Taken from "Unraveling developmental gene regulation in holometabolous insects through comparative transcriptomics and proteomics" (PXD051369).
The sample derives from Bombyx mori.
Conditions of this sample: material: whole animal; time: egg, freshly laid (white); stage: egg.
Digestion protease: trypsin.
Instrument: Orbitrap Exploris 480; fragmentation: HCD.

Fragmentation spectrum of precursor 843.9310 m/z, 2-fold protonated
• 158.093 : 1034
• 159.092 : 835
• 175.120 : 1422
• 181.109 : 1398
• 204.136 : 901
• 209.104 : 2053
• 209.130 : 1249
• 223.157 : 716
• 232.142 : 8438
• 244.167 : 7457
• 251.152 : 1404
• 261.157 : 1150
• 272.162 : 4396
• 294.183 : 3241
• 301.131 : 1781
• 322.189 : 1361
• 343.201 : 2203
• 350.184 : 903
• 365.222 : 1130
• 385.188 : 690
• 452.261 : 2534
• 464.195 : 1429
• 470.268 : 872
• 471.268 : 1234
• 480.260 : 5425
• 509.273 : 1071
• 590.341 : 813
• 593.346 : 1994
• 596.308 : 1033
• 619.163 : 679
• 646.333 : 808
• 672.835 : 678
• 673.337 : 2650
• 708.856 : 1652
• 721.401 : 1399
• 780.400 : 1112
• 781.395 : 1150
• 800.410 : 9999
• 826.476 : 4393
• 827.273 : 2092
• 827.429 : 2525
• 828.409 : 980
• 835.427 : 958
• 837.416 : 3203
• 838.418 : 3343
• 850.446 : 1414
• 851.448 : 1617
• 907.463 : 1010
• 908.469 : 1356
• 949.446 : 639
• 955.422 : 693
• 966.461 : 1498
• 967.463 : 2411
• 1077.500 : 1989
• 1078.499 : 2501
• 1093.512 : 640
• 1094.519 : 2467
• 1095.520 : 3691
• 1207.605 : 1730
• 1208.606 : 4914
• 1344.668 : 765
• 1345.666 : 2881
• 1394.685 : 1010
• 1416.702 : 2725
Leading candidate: [+57.0215]-TLAHLQEGPSSGSAFK (70%)
Annotated peaks: {"244.167": "a2", "272.162": "b2", "294.183": "y2", "322.189": "internal-LAH", "343.201": "b3", "365.222": "y3", "480.260": "b4", "509.273": "y5", "593.346": "b5", "596.308": "y6", "672.835": "y13^2", "721.401": "b6", "780.400": "y8", "835.427": "precursor-17^2", "837.416": "y9", "838.418": "y9 13C", "850.446": "b7", "907.463": "b8", "966.461": "y10", "1077.500": "y11-17", "1078.499": "y11-17 13C", "1094.519": "y11", "1207.605": "y12", "1344.668": "y13"}